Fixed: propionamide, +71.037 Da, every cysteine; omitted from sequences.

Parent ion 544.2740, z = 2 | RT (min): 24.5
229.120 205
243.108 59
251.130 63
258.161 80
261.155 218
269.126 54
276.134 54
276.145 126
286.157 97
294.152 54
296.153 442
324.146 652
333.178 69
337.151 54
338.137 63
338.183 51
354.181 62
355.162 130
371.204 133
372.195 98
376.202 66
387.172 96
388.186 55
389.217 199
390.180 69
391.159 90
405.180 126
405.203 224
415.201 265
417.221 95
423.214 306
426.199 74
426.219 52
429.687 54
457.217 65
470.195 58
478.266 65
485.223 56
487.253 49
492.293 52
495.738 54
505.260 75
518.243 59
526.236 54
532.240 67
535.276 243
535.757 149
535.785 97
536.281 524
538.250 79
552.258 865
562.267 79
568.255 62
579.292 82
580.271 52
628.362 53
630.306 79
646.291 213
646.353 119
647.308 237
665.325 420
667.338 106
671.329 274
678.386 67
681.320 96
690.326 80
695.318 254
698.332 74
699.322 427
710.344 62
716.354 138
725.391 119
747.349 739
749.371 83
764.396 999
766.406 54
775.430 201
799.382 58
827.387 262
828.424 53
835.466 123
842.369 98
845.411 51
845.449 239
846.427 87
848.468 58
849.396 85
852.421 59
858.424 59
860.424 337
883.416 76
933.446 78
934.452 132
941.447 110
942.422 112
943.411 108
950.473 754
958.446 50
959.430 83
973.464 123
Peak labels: 261.16 -> y2, 389.22 -> y3, 536.28 -> y4, 665.33 -> y5, 764.40 -> y6, 950.47 -> y7, 324.15 -> b2, 423.21 -> b3, 552.26 -> b4, 699.32 -> b5, 827.39 -> b6, 371.20 -> y3-18, 647.31 -> y5-18, 933.45 -> y7-17, 405.20 -> b3-18, 681.32 -> b5-18, 296.15 -> a2, 671.33 -> a5, 535.76 -> prec-17^2, 229.12 -> internal-VE, 243.11 -> internal-QN, 258.16 -> internal-WV-28, 276.13 -> internal-FQ, 286.16 -> internal-WV, 390.18 -> internal-FQN, 415.20 -> internal-WVE, 562.27 -> internal-WVEF
Interpretation: HWVEFQNK (99%)
Molecular formula: C51H70N14O13; Intensity explained: 53%; Precursor neutral mass: 1086.533 Da; Order not shown by the fragments: N7-K8

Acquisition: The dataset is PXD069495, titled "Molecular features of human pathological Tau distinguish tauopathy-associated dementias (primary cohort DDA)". Organism: Homo sapiens. Experimental condition: material: cerebral cortex; clinical group: chronic traumatic encephalopathy; extract: sarkosyl-insoluble fraction. The proteins underwent trypsin digestion. Data were collected on timsTOF Pro.